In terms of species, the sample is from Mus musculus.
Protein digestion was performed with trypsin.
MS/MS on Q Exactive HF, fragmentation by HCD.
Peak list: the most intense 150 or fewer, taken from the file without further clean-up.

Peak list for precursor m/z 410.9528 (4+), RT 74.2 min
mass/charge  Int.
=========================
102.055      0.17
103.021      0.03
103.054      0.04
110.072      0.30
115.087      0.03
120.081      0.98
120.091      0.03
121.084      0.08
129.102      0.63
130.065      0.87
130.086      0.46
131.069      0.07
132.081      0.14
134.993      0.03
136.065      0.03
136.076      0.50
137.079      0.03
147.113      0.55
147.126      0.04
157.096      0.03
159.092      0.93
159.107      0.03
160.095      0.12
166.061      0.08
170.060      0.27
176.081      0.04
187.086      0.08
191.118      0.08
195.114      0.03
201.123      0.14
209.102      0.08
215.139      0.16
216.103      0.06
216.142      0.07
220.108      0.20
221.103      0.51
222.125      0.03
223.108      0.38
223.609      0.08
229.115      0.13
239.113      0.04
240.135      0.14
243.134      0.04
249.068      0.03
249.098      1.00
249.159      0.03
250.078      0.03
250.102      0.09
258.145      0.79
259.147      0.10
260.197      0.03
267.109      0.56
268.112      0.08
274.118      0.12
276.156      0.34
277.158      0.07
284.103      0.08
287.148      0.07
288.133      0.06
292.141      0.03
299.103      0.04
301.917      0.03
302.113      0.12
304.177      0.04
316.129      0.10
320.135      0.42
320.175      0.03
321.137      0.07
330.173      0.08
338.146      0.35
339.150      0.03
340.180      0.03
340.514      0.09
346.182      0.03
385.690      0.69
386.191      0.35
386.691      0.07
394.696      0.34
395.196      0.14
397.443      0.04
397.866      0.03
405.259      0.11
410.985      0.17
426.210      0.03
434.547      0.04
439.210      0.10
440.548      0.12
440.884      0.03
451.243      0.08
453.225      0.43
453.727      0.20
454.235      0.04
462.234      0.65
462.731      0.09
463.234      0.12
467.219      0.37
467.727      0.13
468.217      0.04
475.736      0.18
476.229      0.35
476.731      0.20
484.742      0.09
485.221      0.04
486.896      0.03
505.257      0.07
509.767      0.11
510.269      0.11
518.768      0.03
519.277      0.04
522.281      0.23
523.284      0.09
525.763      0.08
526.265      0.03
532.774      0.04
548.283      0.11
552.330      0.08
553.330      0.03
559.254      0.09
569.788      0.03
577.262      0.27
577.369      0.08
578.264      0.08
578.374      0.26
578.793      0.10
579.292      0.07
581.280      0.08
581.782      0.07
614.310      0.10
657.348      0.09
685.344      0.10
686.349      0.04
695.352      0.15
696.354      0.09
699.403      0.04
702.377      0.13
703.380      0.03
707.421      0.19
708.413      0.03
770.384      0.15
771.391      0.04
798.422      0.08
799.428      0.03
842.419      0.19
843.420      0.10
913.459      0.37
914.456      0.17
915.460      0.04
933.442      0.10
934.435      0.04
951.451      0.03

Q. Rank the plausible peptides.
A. EHAFFRYIDWEK - almost certain

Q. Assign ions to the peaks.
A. 102.055 [a1+], 110.072 [Imm-H], 120.081 [Imm-F], 121.084 [Imm-F isotope], 129.102 [y1-H2O+], 130.086 [y1-NH3+], 136.076 [Imm-Y], 137.079 [Imm-Y isotope], 147.113 [y1+], 159.092 [Imm-W], 160.095 [Imm-W isotope], 209.102 [int. HA], 223.108 [y3-NH3++], 223.609 [y3-NH3++ isotope], 239.113 [a2+], 249.098 [b2-H2O+], 250.102 [b2-H2O+ isotope], 258.145 [y2-H2O+], 259.147 [y2-H2O+ isotope], 267.109 [b2+], 268.112 [b2+ isotope], 274.118 [int. DW-CO], 276.156 [y2+], 277.158 [y2+ isotope], 288.133 [int. WE-CO], 302.113 [int. DW], 304.177 [int. FR], 316.129 [int. WE], 320.135 [b3-H2O+], 320.175 [int. RY], 321.137 [b3-H2O+ isotope], 338.146 [b3+], 339.150 [b3+ isotope], 385.690 [b6-H2O++], 386.191 [b6-H2O++ isotope], 386.691 [b6-H2O++ 2nd isotope], 394.696 [b6++], 395.196 [b6++ isotope], 451.243 [int. FFR], 462.234 [y3+], 463.234 [y3+ isotope], 467.219 [b7-H2O++], 476.229 [b7++], 476.731 [b7++ isotope], 505.257 [y7++], 522.281 [int. AFFR], 523.284 [int. AFFR isotope], 532.774 [b8++], 548.283 [int. RYID], 559.254 [y4-H2O+], 569.788 [y8-H2O++], 577.262 [y4+], 578.264 [int. YIDW], 578.793 [y8++], 579.292 [y8++ isotope], 581.280 [b9-H2O++], 581.782 [b9-H2O++ isotope], 614.310 [int. FFRY], 933.442 [b7-H2O+], 951.451 [b7+]

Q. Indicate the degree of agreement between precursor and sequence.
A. Theory gives m/z 410.9519; the error is then +2.3 ppm.

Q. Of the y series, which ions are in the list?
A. y1, y2, y3, y4, y7 and y8.

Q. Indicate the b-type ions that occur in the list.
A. b2, b3, b6, b7 and b8.

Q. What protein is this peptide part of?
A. Protein kinase C beta type (Prkcb, P68404), residues 596 to 607.